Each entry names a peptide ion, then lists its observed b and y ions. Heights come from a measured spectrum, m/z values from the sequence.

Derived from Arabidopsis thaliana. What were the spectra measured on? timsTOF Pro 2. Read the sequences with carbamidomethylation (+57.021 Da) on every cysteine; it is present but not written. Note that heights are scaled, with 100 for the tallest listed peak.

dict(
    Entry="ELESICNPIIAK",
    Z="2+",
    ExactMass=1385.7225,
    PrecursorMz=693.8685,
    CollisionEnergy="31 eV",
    mzs=[372.177,459.209,541.371,655.414,815.444,846.366,928.528,1015.560,1144.603,1169.587],
    intensities=[35,72,72,82,100,43,72,72,43,25],
    ann=["b3","b4","y5","y6","y7","b7","y8","y9","y10","b10"]
)

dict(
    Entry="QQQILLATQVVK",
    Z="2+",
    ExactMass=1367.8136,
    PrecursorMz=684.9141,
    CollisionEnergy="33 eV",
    mzs=[385.183,498.267,574.356,645.393,758.477,795.472,871.561,984.645,1112.704],
    intensities=[100,89,88,58,98,7,48,49,80],
    ann=["b3","b4","y5","y6","y7","b7","y8","y9","y10"]
)

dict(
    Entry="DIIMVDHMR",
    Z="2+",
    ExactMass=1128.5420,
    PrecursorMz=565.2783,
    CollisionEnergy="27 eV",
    mzs=[229.118,306.159,342.202,443.218,473.243,558.245,657.314,687.338,788.354,824.397,901.438,955.438],
    intensities=[100,54,38,46,69,43,58,50,58,37,50,27],
    ann=["b2","y2","b3","y3","b4","y4","y5","b6","y6","b7","y7","b8"]
)

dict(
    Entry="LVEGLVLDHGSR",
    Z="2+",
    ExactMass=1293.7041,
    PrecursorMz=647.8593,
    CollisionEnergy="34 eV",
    mzs=[213.160,399.224,456.231,512.308,571.258,684.342,724.460,783.411,839.487,896.495,953.516,1082.559],
    intensities=[61,33,100,51,36,74,37,54,30,34,48,33],
    ann=["b2","b4","y4","b5","y5","y6","b7","y7","b8","y8","y9","y10"]
)

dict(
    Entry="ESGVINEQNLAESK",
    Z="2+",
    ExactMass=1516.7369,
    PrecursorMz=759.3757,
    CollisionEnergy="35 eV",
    mzs=[274.103,363.187,373.172,434.225,547.309,661.352,729.341,789.410,918.453,971.443,1032.496,1145.580,1244.648],
    intensities=[42,88,76,100,87,61,70,89,16,23,66,89,71],
    ann=["b3","y3","b4","y4","y5","y6","b7","y7","y8","b9","y9","y10","y11"]
)

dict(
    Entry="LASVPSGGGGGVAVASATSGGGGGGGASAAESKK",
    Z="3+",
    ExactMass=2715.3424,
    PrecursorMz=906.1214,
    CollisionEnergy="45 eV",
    mzs=[272.160,562.320,595.792,633.357,783.400,848.447,853.919,905.469,939.489,1076.533,1081.525,1125.041,1133.555,1173.568,1190.576,1536.725,1607.762],
    intensities=[84,34,79,40,85,37,11,50,39,43,11,48,27,100,19,26,19],
    ann=["b3","y5","y15^2+","y6","b10","y9","y21^2+","y10","b12","y13","y28^2+","y29^2+","y14","y30^2+","y15","y19","y20"]
)

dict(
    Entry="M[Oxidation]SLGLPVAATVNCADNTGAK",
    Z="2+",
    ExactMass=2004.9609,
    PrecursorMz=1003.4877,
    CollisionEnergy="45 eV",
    mzs=[348.159,405.180,490.262,518.264,714.385,785.423,836.357,950.400,957.507,1049.468,1150.516,1221.553,1292.590,1488.711],
    intensities=[100,97,37,29,52,76,78,63,25,41,30,61,32,46],
    ann=["b3","b4","y5","b5","b7","b8","y8","y9","b10","y10","y11","y12","y13","y15"]
)